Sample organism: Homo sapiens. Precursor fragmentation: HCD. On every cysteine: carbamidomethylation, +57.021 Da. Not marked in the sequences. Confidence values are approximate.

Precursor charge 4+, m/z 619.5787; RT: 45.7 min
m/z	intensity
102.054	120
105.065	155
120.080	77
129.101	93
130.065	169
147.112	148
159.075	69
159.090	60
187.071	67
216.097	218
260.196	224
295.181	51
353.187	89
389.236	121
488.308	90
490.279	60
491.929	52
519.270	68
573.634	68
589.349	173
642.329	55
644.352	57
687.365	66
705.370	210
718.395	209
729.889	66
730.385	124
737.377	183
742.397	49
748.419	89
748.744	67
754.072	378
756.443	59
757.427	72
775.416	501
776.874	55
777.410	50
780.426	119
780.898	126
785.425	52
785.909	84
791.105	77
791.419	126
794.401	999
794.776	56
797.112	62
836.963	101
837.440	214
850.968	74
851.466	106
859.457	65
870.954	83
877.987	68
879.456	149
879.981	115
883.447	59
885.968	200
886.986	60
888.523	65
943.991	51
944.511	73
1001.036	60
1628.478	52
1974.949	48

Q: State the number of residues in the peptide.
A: Length: 21 residues.

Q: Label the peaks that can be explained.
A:
mz,ion
147.11,y1 +K
260.20,y2 +L
389.24,y3 +E
488.31,y4 +V
589.35,y5 +T
295.18,y5²⁺
718.40,y6 +E
775.42,y7 +G
780.90,y13²⁺
837.44,y14²⁺ +L
885.97,y15²⁺ +P
754.07,y19³⁺
216.10,b2 +SQ
519.27,b4 +FR
705.37,b6 +VS
353.19,b6²⁺
644.35,b11²⁺
737.38,b12²⁺ +W
491.93,b12³⁺
794.40,b13²⁺ +N
879.46,b15²⁺ +LG
943.99,b16²⁺ +E
129.10,y1-H2O
687.37,b6-H2O
870.95,b15-NH3²⁺
159.08,internal GE-CO
187.07,internal GE
490.28,internal FRVS
102.05,immonium E
120.08,immonium F
159.09,immonium W

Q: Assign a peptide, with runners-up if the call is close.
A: SQFRVSPLDRTWNLGETVELK (99%)